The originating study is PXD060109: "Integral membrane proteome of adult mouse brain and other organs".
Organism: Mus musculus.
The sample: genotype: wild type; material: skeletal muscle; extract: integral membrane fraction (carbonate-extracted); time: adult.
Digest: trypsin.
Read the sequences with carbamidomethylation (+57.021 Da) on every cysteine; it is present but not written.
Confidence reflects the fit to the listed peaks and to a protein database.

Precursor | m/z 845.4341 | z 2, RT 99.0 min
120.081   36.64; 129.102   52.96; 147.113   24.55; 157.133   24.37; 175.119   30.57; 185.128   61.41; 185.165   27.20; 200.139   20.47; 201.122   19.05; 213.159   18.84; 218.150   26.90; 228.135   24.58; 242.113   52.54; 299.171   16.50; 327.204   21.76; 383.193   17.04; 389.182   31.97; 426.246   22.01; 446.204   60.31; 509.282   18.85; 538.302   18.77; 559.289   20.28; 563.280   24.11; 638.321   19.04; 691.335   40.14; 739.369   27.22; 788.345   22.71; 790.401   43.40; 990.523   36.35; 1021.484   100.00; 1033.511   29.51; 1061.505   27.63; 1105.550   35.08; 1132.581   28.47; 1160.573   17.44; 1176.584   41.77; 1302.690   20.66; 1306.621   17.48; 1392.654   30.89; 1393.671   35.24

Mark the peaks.
mz,ion
175.119,y1
563.280,y5
691.335,y6
790.401,y7
990.523,y9
1105.550,y10
1176.584,y11
1392.654,y13
185.128,b2
157.133,a2

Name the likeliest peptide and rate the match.
LALSEADSLVQSDVSR, 99%